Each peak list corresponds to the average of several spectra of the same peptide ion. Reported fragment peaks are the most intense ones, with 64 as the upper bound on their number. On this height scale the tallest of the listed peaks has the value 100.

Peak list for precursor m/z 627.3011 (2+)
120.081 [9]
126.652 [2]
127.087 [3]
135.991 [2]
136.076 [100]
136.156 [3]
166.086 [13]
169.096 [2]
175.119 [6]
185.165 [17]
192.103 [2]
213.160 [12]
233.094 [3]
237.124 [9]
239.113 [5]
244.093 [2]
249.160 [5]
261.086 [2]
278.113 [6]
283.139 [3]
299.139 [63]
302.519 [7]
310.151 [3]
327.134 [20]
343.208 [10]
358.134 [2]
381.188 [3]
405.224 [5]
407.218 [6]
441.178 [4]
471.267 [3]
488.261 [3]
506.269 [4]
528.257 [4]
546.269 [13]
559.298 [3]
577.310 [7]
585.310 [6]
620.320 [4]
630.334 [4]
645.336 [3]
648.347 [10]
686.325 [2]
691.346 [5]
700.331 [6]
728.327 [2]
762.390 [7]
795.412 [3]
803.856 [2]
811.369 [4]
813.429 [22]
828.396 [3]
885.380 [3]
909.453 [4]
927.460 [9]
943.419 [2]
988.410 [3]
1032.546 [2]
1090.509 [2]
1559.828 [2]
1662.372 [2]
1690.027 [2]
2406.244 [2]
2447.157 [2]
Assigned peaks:
- 166.086: y_1 +F
- 237.124: y_2 +A
- 546.269: y_5 +HTA
- 645.336: y_6 +V
- 813.429: y_8 +PA
- 407.218: y_8 2+
- 927.460: y_9 +N
- 327.134: b_2 +YY
- 441.178: b_3 +N
- 528.257: y_5-H2O
- 795.412: y_8-H2O
- 909.453: y_9-H2O
- 299.139: a_2
- 169.096: internal PA
- 239.113: internal HT
- 278.113: internal YN
- 283.139: internal NPA
- 310.151: internal HTA
- 381.188: internal HTAA
- 405.224: internal PAVH
- 506.269: internal PAVHT
- 577.310: internal PAVHTA
- 120.081: Imm-F
- 136.076: Imm-Y
Possible identities:
1. YYNPAVHTAAF 0.99
Intensity explained: 66%; Bond coverage: 6 of 10; Residues whose order the peaks leave open: P4-A5, H7-A9

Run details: In terms of species, the sample is from Escherichia coli. The data were collected using HCD fragmentation.